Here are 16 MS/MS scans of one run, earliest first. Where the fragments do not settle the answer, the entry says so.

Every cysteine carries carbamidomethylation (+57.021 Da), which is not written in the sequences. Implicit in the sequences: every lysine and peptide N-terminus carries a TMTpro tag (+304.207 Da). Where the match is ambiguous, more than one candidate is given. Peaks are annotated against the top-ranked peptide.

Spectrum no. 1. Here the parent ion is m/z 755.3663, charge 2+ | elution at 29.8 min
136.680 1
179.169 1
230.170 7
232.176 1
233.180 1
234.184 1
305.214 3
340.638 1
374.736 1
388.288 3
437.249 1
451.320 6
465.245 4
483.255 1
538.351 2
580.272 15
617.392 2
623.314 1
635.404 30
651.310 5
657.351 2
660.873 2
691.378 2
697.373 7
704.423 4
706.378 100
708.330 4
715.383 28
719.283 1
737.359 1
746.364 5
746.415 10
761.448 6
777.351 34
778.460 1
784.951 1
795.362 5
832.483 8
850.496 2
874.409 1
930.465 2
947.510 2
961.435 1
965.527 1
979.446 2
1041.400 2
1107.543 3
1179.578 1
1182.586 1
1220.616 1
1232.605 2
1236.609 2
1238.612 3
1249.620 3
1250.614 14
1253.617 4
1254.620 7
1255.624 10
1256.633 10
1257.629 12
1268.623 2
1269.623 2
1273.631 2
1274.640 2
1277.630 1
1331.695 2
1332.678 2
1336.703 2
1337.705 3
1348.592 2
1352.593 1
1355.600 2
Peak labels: 451.320 = y1 +K, 538.351 = y2 +S, 635.404 = y3 +P, 930.465 = y6 +AGS[Phospho], 465.245 = b1 +C, 580.272 = b2 +D, 651.310 = b3 +A, 708.330 = b4 +G, 617.392 = y3-H2O, 704.423 = y4-H3PO4, 761.448 = y5-H3PO4, 832.483 = y6-H3PO4, 947.510 = y7-H3PO4, 777.351 = b5-H3PO4, 874.409 = b6-H3PO4, 961.435 = b7-H3PO4, 1041.400 = b7-H2O, 437.249 = a1, 623.314 = a3, 706.378 = parent-H3PO4++, 746.364 = parent-H2O++, 305.214 = whole tag
Putative IDs:
1) CDAGS[Phospho]PSK (confidence 99%)
Monoisotopic mass: 1508.7191 Da
Taxon: Homo sapiens

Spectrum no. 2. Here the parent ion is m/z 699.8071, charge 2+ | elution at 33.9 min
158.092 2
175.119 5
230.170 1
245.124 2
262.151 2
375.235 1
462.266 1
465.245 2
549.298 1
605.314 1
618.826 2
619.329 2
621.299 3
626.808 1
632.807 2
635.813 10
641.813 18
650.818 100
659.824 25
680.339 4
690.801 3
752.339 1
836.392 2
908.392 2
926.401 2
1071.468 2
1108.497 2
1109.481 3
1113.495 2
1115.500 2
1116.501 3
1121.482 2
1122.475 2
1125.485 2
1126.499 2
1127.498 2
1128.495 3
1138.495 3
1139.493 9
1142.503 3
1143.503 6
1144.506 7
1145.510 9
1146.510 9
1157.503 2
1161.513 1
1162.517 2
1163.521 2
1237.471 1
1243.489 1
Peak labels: 175.119 = y1 +R, 262.151 = y2 +S, 375.235 = y3 +L, 462.266 = y4 +S, 549.298 = y5 +S, 680.339 = y6 +M, 465.245 = b1 +C, 158.092 = y1-NH3, 245.124 = y2-NH3, 836.392 = y8-H3PO4, 621.299 = b3-H3PO4, 752.339 = b4-H3PO4, 926.401 = b6-H3PO4, 650.818 = parent-H3PO4++, 690.801 = parent-H2O++
Putative IDs:
1) CS[Phospho]SMSSLSR (confidence 50%)
2) CSS[Phospho]MSSLSR (confidence 45%)
Taxon: Homo sapiens

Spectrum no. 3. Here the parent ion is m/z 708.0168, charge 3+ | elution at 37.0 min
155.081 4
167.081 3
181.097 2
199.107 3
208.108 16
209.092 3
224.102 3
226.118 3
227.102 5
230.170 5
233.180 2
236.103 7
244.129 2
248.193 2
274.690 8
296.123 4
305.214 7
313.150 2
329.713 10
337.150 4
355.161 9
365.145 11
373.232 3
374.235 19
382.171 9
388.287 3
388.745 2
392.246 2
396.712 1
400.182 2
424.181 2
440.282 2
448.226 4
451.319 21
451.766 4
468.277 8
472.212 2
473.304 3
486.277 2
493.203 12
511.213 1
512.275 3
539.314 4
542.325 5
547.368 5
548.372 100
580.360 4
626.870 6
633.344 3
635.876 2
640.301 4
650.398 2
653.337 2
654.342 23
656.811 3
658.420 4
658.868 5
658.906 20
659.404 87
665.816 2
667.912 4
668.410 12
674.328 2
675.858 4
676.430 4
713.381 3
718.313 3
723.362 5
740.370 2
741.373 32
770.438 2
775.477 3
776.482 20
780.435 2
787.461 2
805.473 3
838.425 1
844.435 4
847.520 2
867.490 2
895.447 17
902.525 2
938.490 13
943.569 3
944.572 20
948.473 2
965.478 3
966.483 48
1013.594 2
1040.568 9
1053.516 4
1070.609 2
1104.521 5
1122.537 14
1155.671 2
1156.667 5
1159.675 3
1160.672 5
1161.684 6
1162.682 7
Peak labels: 451.319 = y1 +K, 548.372 = y2 +P, 274.690 = y2++, 676.430 = y3 +Q, 805.473 = y4 +E, 902.525 = y5 +P, 451.766 = y5++, 468.277 = b1 +Y, 539.314 = b2 +A, 654.342 = b3 +D, 741.373 = b4 +S, 838.425 = b5 +P, 895.447 = b6 +G, 966.483 = b7 +A, 1053.516 = b8 +S, 658.420 = y3-H2O, 659.404 = y3-NH3, 787.461 = y4-H2O, 486.277 = y6-H3PO4++, 723.362 = b4-H2O, 948.473 = b7-H2O, 1122.537 = b9-H3PO4, 440.282 = a1, 713.381 = a4, 938.490 = a7, 155.081 = int. PG, 199.107 = int. PE-CO, 209.092 = int. PE-H2O, 226.118 = int. QP, 227.102 = int. PE, 313.150 = int. SPGA, 337.150 = int. PEQ-H2O, 355.161 = int. PEQ, 305.214 = whole tag
Putative IDs:
1) YADSPGASS[Phospho]PEQPK (confidence 99%)
Monoisotopic mass: 2121.0277 Da
Taxon: Homo sapiens

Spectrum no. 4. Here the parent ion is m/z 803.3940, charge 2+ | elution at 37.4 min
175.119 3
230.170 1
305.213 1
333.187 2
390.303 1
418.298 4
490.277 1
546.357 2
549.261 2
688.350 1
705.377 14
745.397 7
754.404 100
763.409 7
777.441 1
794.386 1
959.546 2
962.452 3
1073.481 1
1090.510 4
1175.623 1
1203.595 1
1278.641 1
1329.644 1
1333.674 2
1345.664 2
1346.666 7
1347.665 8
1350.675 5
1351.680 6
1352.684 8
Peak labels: 175.119 = y1 +R, 333.187 = y3 +SA, 549.261 = y5 +SE, 418.298 = b1 +L, 546.357 = b2 +Q, 777.441 = b5 +GSS, 962.452 = y10-H3PO4, 1090.510 = y11-H3PO4, 959.546 = b7-H3PO4, 1175.623 = b9-H3PO4, 390.303 = a1, 754.404 = parent-H3PO4++, 794.386 = parent-H2O++, 305.213 = whole tag
Putative IDs:
1) LQGSSLS[Phospho]SESAR (confidence 90%)
Monoisotopic mass: 1604.7732 Da
Taxon: Homo sapiens

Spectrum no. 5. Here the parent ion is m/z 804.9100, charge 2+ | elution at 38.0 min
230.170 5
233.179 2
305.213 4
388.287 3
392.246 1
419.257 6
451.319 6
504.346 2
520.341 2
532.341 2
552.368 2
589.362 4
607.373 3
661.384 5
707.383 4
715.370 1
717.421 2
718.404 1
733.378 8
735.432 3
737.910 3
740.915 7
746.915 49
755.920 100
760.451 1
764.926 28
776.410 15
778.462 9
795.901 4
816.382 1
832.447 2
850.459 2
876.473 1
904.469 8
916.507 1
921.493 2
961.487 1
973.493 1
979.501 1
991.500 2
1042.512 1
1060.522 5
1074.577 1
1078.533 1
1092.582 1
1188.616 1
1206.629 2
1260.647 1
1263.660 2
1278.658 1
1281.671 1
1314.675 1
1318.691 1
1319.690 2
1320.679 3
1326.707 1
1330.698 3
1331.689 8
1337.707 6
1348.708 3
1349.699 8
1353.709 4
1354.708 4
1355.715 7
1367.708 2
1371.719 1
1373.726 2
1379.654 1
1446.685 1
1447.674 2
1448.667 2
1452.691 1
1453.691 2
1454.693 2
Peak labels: 451.319 = y1 +K, 419.257 = b1 +N, 532.341 = b2 +L, 661.384 = b3 +E, 776.410 = b4 +D, 904.469 = b5 +Q, 991.500 = b6 +S, 520.341 = y2-H3PO4, 607.373 = y3-H3PO4, 735.432 = y4-H3PO4, 816.382 = y4-NH3, 850.459 = y5-H3PO4, 979.501 = y6-H3PO4, 1092.582 = y7-H3PO4, 973.493 = b6-H2O, 1060.522 = b7-H3PO4, 504.346 = a2, 876.473 = a5, 755.920 = parent-H3PO4++, 795.901 = parent-H2O++, 305.213 = whole tag
Putative IDs:
1) NLEDQSS[Phospho]K (confidence 95%)
Monoisotopic mass: 1607.8053 Da
Taxon: Homo sapiens

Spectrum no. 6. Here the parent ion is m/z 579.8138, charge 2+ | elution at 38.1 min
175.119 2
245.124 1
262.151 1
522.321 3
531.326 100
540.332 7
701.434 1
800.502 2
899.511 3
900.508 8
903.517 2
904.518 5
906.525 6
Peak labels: 175.119 = y1 +R, 262.151 = y2 +S, 245.124 = y2-NH3
Putative IDs:
1) AAAS[Phospho]LVSR (confidence 90%)
Monoisotopic mass: 1157.6130 Da
Taxon: Homo sapiens

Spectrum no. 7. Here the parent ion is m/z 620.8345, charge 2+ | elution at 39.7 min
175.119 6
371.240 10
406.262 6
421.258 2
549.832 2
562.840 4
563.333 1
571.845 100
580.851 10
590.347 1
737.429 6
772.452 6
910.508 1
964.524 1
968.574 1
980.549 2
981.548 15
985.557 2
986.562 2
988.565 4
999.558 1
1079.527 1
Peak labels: 175.119 = y1 +R, 371.240 = y3 +PV, 406.262 = b1 +T, 590.347 = b3 +PS, 737.429 = y7-H3PO4, 772.452 = b5-H3PO4, 968.574 = b7-H3PO4, 571.845 = parent-H3PO4++
Putative IDs:
1) TPSIS[Phospho]PVR (confidence 98%)
Monoisotopic mass: 1239.6549 Da
Taxon: Homo sapiens

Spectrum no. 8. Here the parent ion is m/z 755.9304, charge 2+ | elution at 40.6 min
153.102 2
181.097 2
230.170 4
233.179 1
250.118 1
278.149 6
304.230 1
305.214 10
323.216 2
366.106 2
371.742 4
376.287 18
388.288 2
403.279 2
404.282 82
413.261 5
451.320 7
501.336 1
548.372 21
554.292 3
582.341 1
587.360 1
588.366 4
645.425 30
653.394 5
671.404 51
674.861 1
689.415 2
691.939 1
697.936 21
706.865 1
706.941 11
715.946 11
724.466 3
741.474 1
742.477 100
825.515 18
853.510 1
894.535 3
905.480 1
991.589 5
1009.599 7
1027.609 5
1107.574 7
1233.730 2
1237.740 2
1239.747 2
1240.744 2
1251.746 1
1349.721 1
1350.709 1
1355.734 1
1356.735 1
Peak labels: 451.320 = y1 +K, 548.372 = y2 +P, 645.425 = y3 +P, 742.477 = y4 +P, 371.742 = y4++, 1107.574 = y7 +PST[Phospho], 554.292 = y7++, 404.282 = b1 +V, 501.336 = b2 +P, 588.366 = b3 +S, 724.466 = y4-H2O, 825.515 = y5-H3PO4, 905.480 = y5-H2O, 413.261 = y5-H3PO4++, 1009.599 = y7-H3PO4, 671.404 = b4-H3PO4, 376.287 = a1, 706.941 = parent-H3PO4++, 366.106 = int. PST[Phospho], 305.214 = whole tag
Putative IDs:
1) VPST[Phospho]PPPK (confidence 99%)
Monoisotopic mass: 1509.8453 Da
Taxon: Homo sapiens

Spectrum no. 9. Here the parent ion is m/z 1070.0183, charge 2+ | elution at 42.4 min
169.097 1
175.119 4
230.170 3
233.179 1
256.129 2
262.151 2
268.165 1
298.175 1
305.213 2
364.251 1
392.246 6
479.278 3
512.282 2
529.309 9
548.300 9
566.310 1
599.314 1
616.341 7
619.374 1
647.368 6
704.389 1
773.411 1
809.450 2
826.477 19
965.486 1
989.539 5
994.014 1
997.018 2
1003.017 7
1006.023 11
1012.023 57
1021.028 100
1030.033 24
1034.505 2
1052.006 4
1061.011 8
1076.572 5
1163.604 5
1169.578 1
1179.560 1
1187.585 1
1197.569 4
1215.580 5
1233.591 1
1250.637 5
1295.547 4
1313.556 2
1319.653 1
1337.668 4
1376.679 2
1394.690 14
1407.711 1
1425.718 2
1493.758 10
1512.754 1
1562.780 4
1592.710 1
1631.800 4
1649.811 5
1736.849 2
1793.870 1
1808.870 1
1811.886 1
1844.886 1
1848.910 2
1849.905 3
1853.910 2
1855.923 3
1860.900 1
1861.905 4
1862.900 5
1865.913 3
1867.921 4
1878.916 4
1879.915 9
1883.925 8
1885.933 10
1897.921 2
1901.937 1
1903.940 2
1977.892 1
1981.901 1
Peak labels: 175.119 = y1 +R, 262.151 = y2 +S, 529.309 = y5 +PAV, 616.341 = y6 +S, 826.477 = y8 +PI, 989.539 = y9 +Y, 1076.572 = y10 +S, 1163.604 = y11 +S, 1250.637 = y12 +S, 1337.668 = y13 +S, 1394.690 = y14 +G, 1493.758 = y15 +V, 392.246 = b1 +S, 479.278 = b2 +S, 1313.556 = b10, 512.282 = y5-NH3, 599.314 = y6-NH3, 809.450 = y8-NH3, 1319.653 = y13-H2O, 1376.679 = y14-H2O, 1562.780 = y16-H3PO4, 1649.811 = y17-H3PO4, 548.300 = b3-H3PO4, 647.368 = b4-H3PO4, 704.389 = b5-H3PO4, 965.486 = b8-H3PO4, 1215.580 = b10-H3PO4, 1295.547 = b10-H2O, 1425.718 = b12-H3PO4, 1512.754 = b13-H3PO4, 1592.710 = b13-H2O, 364.251 = a1, 1021.028 = parent-H3PO4++, 1061.011 = parent-H2O++, 169.097 = int. PA, 256.129 = int. SPA, 268.165 = int. PAV, 298.175 = int. PIS, 305.213 = whole tag
Putative IDs:
1) SSS[Phospho]VGSSSSYPISPAVSR (confidence 98%)
Monoisotopic mass: 2138.0217 Da
Taxon: Homo sapiens

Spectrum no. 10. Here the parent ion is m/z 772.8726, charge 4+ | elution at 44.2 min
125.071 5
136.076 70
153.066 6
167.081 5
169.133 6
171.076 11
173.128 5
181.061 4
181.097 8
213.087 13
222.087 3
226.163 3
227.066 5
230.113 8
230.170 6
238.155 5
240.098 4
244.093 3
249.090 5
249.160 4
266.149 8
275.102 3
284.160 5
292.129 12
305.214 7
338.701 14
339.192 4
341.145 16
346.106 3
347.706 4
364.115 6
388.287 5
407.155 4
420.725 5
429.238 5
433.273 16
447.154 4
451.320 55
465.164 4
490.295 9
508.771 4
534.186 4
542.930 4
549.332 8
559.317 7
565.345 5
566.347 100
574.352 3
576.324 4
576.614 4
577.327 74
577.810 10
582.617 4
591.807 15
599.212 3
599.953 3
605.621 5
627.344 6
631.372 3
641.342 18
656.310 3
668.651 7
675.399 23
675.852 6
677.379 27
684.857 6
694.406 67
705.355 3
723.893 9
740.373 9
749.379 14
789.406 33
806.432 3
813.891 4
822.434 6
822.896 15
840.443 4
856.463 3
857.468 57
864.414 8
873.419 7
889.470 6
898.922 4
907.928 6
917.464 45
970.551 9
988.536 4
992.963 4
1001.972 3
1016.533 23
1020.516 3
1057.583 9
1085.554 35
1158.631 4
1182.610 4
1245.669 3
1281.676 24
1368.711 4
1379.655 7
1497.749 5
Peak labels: 451.320 = y1 +K, 226.163 = y1++, 566.347 = y2 +D, 694.406 = y3 +Q, 347.706 = y3++, 857.468 = y4 +Y, 429.238 = y4++, 970.551 = y5 +L, 1057.583 = y6 +S, 1158.631 = y7 +T, 1245.669 = y8 +S, 433.273 = b1 +Q, 490.295 = b2 +G, 577.327 = b3 +S, 789.406 = b5 +PD, 917.464 = b6 +Q, 1016.533 = b7 +V, 1379.655 = b10 +S[Phospho]PV, 677.379 = y3-NH3, 338.701 = y3-H2O++, 339.192 = y3-NH3++, 840.443 = y4-NH3, 420.725 = y4-NH3++, 559.317 = b3-H2O, 1085.554 = b8-H3PO4, 1182.610 = b9-H3PO4, 1281.676 = b10-H3PO4, 1368.711 = b11-H3PO4, 1497.749 = b12-H3PO4, 549.332 = a3, 889.470 = a6, 988.536 = a7, 213.087 = int. PD, 244.093 = int. DQ, 249.090 = int. M[Oxidation]T, 266.149 = int. PVS-H2O, 284.160 = int. PVS, 292.129 = int. YQ, 341.145 = int. PDQ, 346.106 = int. SEM[Oxidation]-H2O, 364.115 = int. SEM[Oxidation], 407.155 = int. YQD, 465.164 = int. SEM[Oxidation]T, 136.076 = Imm-Y, 305.214 = whole tag
Putative IDs:
1) QGSPDQVS[Phospho]PVSEM[Oxidation]TSTSLYQDK (confidence 99%)
Monoisotopic mass: 3087.4605 Da
Taxon: Homo sapiens

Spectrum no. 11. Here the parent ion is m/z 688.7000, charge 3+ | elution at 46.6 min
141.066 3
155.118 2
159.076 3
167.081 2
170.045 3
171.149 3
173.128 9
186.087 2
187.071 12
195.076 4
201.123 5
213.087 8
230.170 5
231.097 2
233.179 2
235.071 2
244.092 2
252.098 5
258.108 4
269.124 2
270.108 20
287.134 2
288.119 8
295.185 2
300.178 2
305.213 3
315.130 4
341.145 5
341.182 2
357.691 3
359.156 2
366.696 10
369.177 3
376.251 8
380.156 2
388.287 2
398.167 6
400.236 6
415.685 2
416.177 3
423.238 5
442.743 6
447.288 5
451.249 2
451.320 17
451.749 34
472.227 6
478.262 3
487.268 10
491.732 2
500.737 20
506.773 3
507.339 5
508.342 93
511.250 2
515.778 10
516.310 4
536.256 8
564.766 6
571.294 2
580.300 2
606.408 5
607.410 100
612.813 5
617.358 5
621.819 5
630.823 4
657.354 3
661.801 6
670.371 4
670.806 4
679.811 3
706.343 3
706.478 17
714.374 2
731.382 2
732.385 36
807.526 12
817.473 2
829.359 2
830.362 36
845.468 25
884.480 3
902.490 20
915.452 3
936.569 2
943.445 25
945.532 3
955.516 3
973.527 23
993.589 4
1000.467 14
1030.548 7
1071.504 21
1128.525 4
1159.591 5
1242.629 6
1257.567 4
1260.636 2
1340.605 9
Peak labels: 451.320 = y1 +K, 508.342 = y2 +G, 607.410 = y3 +V, 706.478 = y4 +V, 807.526 = y5 +T, 936.569 = y6 +E, 993.589 = y7 +G, 376.251 = b1 +A, 447.288 = b2 +A, 830.362 = b5 +S[Phospho]TD, 943.445 = b6 +L, 1000.467 = b7 +G, 1071.504 = b8 +A, 1128.525 = b9 +G, 1257.567 = b10 +E, 516.310 = b3-H3PO4, 617.358 = b4-H3PO4, 732.385 = b5-H3PO4, 845.468 = b6-H3PO4, 902.490 = b7-H3PO4, 973.527 = b8-H3PO4, 1030.548 = b9-H3PO4, 1159.591 = b10-H3PO4, 1260.636 = b11-H3PO4, 1340.605 = b11-H2O, 915.452 = a6, 159.076 = int. GE-CO, 173.128 = int. TV-CO, 186.087 = int. GAG, 187.071 = int. GE, 201.123 = int. TV, 213.087 = int. ET-H2O, 231.097 = int. ET, 258.108 = int. AGE, 270.108 = int. GET-H2O, 288.119 = int. GET, 315.130 = int. GAGE, 359.156 = int. AGET, 305.213 = whole tag
Putative IDs:
1) AAS[Phospho]TDLGAGETVVGK (confidence 90%)
2) AAST[Phospho]DLGAGETVVGK (confidence 10%)
Monoisotopic mass: 2063.0797 Da
Taxon: Homo sapiens

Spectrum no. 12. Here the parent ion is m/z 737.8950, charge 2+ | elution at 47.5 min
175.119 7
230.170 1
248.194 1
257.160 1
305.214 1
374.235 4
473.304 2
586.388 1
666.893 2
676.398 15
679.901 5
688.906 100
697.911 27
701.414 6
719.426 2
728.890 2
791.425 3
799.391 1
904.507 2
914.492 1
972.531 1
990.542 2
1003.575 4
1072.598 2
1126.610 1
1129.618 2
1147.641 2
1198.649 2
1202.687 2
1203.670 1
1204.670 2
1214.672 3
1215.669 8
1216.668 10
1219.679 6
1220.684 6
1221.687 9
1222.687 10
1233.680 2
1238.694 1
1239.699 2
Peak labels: 175.119 = y1 +R, 676.398 = y6, 791.425 = y7 +D, 904.507 = y8 +I, 1003.575 = y9 +V, 799.391 = b4, 257.160 = y2-NH3, 473.304 = b2-H3PO4, 586.388 = b3-H3PO4, 701.414 = b4-H3PO4, 990.542 = b7-H3PO4, 1202.687 = b9-H3PO4, 688.906 = parent-H3PO4++, 728.890 = parent-H2O++, 305.214 = whole tag
Putative IDs:
1) S[Phospho]VIDTSTIVR (confidence 99%)
Monoisotopic mass: 1473.7765 Da
Taxon: Homo sapiens

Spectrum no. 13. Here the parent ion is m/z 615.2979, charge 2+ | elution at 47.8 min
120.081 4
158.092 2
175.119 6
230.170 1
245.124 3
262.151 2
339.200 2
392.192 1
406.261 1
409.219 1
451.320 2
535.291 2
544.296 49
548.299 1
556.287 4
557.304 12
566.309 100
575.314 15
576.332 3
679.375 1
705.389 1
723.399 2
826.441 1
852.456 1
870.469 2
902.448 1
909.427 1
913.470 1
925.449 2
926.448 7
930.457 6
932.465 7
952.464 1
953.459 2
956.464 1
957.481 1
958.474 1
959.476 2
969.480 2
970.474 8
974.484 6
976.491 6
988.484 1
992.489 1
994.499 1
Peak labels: 175.119 = y1 +R, 262.151 = y2 +S, 409.219 = y3 +F, 556.287 = y4 +F, 406.261 = b1 +T, 158.092 = y1-NH3, 245.124 = y2-NH3, 392.192 = y3-NH3, 576.332 = b3-H3PO4, 723.399 = b4-H3PO4, 870.469 = b5-H3PO4, 566.309 = parent-H3PO4++, 120.081 = Imm-F
Putative IDs:
1) TTS[Phospho]FFSR (confidence 55%)
2) TT[Phospho]SFFSR (confidence 40%)
Taxon: Homo sapiens

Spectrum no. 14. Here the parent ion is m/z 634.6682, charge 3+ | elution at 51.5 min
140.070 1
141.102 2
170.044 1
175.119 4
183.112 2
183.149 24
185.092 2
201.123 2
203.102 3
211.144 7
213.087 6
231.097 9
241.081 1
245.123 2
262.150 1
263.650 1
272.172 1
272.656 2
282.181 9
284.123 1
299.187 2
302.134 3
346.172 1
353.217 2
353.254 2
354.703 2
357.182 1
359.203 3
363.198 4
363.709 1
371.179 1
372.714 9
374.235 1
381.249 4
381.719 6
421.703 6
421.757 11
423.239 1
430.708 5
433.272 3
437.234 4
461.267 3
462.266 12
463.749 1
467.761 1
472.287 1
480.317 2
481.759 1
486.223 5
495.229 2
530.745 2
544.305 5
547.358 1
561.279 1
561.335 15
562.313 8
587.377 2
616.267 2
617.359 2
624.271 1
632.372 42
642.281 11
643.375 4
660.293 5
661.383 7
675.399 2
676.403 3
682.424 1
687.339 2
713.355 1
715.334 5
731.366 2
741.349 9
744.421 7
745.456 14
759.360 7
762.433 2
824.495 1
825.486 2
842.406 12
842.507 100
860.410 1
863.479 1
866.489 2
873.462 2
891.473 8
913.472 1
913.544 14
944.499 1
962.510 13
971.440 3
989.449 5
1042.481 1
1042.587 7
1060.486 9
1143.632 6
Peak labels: 175.119 = y1 +R, 262.150 = y2 +S, 363.198 = y3 +T, 462.266 = y4 +V, 561.335 = y5 +V, 632.372 = y6 +A, 745.456 = y7 +I, 842.507 = y8 +P, 421.757 = y8++, 913.544 = y9 +A, 1042.587 = y10 +E, 1143.632 = y11 +T, 660.293 = b3 +S[Phospho]ST, 759.360 = b4 +V, 860.410 = b5 +T, 989.449 = b6 +E, 1060.486 = b7 +A, 245.123 = y2-NH3, 346.172 = y3-NH3, 544.305 = y5-NH3, 272.656 = y5-NH3++, 824.495 = y8-H2O, 825.486 = y8-NH3, 461.267 = b2-H3PO4, 562.313 = b3-H3PO4, 642.281 = b3-H2O, 661.383 = b4-H3PO4, 741.349 = b4-H2O, 762.433 = b5-H3PO4, 891.473 = b6-H3PO4, 971.440 = b6-H2O, 962.510 = b7-H3PO4, 1042.481 = b7-H2O, 731.366 = a4, 183.112 = int. TV-H2O, 183.149 = int. PI-CO, 201.123 = int. TV, 203.102 = int. TE-CO, 211.144 = int. PI, 213.087 = int. TE-H2O, 231.097 = int. TE, 282.181 = int. API, 284.123 = int. TEA-H2O, 302.134 = int. TEA, 353.217 = int. APIA, 381.249 = int. PIAV, 480.317 = int. PIAVV
Putative IDs:
1) S[Phospho]STVTEAPIAVVTSR (confidence 80%)
2) SS[Phospho]TVTEAPIAVVTSR (confidence 20%)
Taxon: Homo sapiens

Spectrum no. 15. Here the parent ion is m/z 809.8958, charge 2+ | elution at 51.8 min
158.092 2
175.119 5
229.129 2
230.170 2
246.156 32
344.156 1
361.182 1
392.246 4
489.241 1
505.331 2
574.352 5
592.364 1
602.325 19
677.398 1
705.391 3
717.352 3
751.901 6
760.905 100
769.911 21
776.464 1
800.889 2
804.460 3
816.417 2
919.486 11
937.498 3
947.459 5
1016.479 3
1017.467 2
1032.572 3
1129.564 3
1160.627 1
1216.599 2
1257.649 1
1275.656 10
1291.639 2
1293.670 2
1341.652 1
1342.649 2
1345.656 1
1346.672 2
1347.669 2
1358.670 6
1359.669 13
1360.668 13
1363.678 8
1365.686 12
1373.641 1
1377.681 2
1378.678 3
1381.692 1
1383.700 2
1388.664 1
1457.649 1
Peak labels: 175.119 = y1 +R, 246.156 = y2 +A, 361.182 = y3 +D, 489.241 = y4 +Q, 602.325 = y5 +L, 717.352 = y6 +D, 816.417 = y7 +V, 947.459 = y8 +M, 392.246 = b1 +S, 505.331 = b2 +L, 1017.467 = b6, 1373.641 = b9 +LQD, 158.092 = y1-NH3, 229.129 = y2-NH3, 344.156 = y3-NH3, 1016.479 = y9-H3PO4, 1129.564 = y10-H3PO4, 574.352 = b3-H3PO4, 705.391 = b4-H3PO4, 804.460 = b5-H3PO4, 919.486 = b6-H3PO4, 1032.572 = b7-H3PO4, 1160.627 = b8-H3PO4, 1275.656 = b9-H3PO4, 760.905 = parent-H3PO4++, 800.889 = parent-H2O++
Putative IDs:
1) SLS[Phospho]MVDLQDAR (confidence 99%)
Monoisotopic mass: 1617.7758 Da
Taxon: Homo sapiens

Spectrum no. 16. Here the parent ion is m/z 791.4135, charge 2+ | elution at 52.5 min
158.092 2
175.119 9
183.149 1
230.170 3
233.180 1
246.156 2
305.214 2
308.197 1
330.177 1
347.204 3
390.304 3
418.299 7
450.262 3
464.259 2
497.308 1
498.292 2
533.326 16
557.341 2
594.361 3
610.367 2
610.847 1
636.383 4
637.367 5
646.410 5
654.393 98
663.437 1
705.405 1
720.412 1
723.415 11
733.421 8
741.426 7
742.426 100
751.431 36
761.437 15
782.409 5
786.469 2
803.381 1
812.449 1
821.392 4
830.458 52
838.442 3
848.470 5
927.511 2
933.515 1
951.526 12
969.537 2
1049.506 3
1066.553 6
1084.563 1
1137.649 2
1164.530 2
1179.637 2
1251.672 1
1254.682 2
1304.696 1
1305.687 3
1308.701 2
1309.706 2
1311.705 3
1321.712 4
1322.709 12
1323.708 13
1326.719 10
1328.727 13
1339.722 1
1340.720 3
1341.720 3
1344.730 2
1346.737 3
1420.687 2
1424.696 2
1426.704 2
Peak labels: 175.119 = y1 +R, 246.156 = y2 +A, 347.204 = y3 +T, 557.341 = y5 +PI, 654.393 = y6 +P, 821.392 = y7 +S[Phospho], 1049.506 = y9 +ID, 1164.530 = y10 +D, 418.299 = b1 +L, 533.326 = b2 +D, 646.410 = b3 +I, 761.437 = b4 +D, 158.092 = y1-NH3, 330.177 = y3-NH3, 636.383 = y6-H2O, 637.367 = y6-NH3, 723.415 = y7-H3PO4, 803.381 = y7-H2O, 838.442 = y8-H3PO4, 951.526 = y9-H3PO4, 1066.553 = y10-H3PO4, 830.458 = b5-H3PO4, 927.511 = b6-H3PO4, 1137.649 = b8-H3PO4, 390.304 = a1, 742.426 = parent-H3PO4++, 782.409 = parent-H2O++, 308.197 = int. PPI, 305.214 = whole tag
Putative IDs:
1) LDIDS[Phospho]PPITAR (confidence 99%)
Monoisotopic mass: 1580.8136 Da
Taxon: Homo sapiens

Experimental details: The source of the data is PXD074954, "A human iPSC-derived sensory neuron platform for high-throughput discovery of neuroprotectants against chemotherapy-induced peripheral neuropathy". In terms of species, the sample is from Homo sapiens. The sample: run type: fraction series; extract: Fe-NTA phosphopeptide enrichment; fraction: 14. Digestion: trypsin. Run on Orbitrap Ascend, fragmented with HCD.